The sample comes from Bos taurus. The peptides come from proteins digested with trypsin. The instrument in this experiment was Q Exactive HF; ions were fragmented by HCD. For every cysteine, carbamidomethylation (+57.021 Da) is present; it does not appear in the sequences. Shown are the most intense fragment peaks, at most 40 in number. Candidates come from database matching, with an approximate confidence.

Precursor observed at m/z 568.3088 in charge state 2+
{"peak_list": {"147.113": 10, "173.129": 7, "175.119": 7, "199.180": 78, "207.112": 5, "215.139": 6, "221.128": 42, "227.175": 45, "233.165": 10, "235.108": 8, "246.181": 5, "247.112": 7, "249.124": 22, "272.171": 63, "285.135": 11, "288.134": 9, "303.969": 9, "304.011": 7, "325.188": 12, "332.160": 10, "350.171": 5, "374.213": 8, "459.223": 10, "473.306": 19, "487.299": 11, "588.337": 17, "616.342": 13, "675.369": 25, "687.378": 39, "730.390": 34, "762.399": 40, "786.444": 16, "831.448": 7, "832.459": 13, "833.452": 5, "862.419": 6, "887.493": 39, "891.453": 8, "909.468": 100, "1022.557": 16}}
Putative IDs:
- TFTVAELAAGR | firm, 99%
PTMs: none
Chemical formula: C50H82N14O16
Monoisotopic mass: 1134.6033 Da
Mass error: -0.2 ppm
Share of listed intensity explained: 31%
Bonds covered: 7 of 10
From protein: FRAS1-related extracellular matrix protein 2 (FREM2, F1MFH3)
Location: 506-516
Protein's organism: Bos taurus
Observed mass: 1134.603 Da
Stretches of unproven order: T1-F2, A8-G10
Peaks accounted for: 175.119 -> y1 | 374.213 -> y4 | 487.299 -> y5 | 616.342 -> y6 | 687.378 -> y7 | 786.444 -> y8 | 887.493 -> y9 | 249.124 -> b2 | 350.171 -> b3 | 762.399 -> b7 | 332.160 -> b3-H2O | 221.128 -> a2